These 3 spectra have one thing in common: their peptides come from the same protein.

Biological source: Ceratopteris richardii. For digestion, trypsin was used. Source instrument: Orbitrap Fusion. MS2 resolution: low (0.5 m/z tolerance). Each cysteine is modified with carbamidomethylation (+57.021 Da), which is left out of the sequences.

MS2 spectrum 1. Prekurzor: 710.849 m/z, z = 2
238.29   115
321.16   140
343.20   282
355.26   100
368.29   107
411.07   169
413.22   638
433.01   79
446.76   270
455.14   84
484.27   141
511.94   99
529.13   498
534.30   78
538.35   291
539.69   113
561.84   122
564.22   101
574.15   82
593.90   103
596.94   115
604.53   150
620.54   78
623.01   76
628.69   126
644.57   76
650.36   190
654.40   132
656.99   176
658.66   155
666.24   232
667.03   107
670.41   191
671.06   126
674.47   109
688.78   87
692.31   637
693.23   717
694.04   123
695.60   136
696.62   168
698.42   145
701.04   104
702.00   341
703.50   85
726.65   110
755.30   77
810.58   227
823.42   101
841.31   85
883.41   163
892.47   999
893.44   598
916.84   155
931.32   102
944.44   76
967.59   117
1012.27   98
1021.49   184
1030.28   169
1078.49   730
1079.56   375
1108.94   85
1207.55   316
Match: NVEWPEQFPFK
Estimated confidence: 99%
Other candidates: -
Ions assigned:
  343.20 b3
  446.76 y7++
  529.13 b4
  538.35 y4
  604.53 y9++
  666.24 y5
  702.00 p-H2O++
  755.30 b6
  883.41 b7
  892.47 y7
  893.44 y7 iso1
  1030.28 b8
  1078.49 y8
  1079.56 y8 iso1
  1207.55 y9

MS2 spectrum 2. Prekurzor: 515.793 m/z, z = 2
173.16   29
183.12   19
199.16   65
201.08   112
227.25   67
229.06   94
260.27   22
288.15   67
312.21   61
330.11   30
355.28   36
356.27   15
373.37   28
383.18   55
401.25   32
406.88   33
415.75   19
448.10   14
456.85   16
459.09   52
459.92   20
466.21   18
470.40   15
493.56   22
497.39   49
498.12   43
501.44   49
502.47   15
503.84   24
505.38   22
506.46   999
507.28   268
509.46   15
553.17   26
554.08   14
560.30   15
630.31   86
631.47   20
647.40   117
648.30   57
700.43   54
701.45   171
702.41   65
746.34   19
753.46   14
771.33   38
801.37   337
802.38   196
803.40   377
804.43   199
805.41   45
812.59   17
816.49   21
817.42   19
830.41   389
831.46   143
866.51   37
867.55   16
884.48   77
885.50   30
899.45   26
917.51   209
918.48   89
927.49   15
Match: ISEAEQILK
Estimated confidence: 99%
Other candidates: -
Ions assigned:
  173.16 a2
  201.08 b2
  260.27 y2
  312.21 b3-H2O
  330.11 b3
  355.28 y3-H2O
  373.37 y3
  383.18 b4-H2O
  401.25 b4
  501.44 y4
  502.47 y4 iso1
  506.46 p-H2O++
  630.31 y5
  631.47 y5 iso1
  701.45 y6
  702.41 y6 iso1
  771.33 b7
  830.41 y7
  831.46 y7 iso1
  866.51 b8-H2O
  867.55 b8-H2O iso1
  884.48 b8
  885.50 b8 iso1
  899.45 y8-H2O
  917.51 y8
  918.48 y8 iso1

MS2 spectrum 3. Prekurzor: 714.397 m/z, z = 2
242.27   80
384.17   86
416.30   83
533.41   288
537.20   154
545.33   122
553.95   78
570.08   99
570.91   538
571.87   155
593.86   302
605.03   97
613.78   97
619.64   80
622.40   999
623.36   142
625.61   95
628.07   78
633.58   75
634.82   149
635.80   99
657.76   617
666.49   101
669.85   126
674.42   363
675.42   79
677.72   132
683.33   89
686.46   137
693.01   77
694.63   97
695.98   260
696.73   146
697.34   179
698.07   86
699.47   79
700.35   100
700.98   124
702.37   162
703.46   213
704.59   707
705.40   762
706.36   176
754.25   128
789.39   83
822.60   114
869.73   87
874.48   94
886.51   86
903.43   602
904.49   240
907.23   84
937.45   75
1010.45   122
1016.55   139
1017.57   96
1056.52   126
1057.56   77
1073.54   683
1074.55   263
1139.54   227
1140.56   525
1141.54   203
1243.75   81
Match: IAGLGLNDEELKR
Estimated confidence: 99%
Other candidates: -
Ions assigned:
  242.27 b3
  384.17 a5
  416.30 y3
  537.20 y9++
  545.33 y4
  593.86 y10++
  622.40 y11++
  657.76 y12++
  674.42 y5
  675.42 y5 iso1
  705.40 p-H2O++
  754.25 b8
  789.39 y6
  886.51 y7-NH3
  903.43 y7
  904.49 y7 iso1
  1016.55 y8
  1017.57 y8 iso1
  1056.52 y9-NH3
  1057.56 y9-NH3 iso1
  1073.54 y9
  1074.55 y9 iso1
  1243.75 y11

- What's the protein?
  Methyltransferase type 11 domain-containing protein (KP509_26G068200, A0A8T2RNP2).

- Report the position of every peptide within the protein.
  ISEAEQILK (71-79), NVEWPEQFPFK (80-90), IAGLGLNDEELKR (161-173).

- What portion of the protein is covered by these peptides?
  Coverage 11% (33/300 residues).